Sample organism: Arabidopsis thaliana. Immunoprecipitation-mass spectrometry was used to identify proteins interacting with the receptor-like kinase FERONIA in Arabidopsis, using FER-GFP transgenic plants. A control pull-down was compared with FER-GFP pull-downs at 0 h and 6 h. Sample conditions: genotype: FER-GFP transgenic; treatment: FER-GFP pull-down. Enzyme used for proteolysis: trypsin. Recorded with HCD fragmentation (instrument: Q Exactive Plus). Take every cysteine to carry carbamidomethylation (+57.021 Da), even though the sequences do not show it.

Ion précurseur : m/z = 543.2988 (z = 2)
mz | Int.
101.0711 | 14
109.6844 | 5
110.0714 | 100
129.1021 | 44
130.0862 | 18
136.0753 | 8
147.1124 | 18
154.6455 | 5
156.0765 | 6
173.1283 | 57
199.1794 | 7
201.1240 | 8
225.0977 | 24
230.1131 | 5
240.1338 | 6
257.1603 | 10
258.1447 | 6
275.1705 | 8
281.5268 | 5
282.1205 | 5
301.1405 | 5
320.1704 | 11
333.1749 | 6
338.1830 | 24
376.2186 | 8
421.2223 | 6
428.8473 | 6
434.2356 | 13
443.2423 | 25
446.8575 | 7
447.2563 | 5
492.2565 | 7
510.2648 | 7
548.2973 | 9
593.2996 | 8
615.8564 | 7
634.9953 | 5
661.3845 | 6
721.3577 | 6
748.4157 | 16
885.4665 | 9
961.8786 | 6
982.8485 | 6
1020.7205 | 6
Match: TVHSITATQK
Assignment confidence: very high, 99%
Alternatives: none
Elemental formula: C46H80N14O16 | Calculated mass: 1084.5877 Da | Mass error: -4.3 ppm | Bond coverage: 8 of 9 | Peptide ends: one end was not made by the enzyme
Fragment matches: y1 at 147.1124 | y2 at 275.1705 | y3 at 376.2186 | y4 at 447.2563 | y5 at 548.2973 | y6 at 661.3845 | y7 at 748.4157 | y8 at 885.4665 | y8 2+ at 443.2423 | b2 at 201.1240 | b3 at 338.1830 | b6 2+ at 320.1704 | y1-H2O at 129.1021 | y1-NH3 at 130.0862 | y2-H2O at 257.1603 | y2-NH3 at 258.1447 | y8-H2O 2+ at 434.2356 | a2 at 173.1283 | HS internal at 225.0977 | TQ internal at 230.1131 | Imm-Q at 101.0711 | Imm-H at 110.0714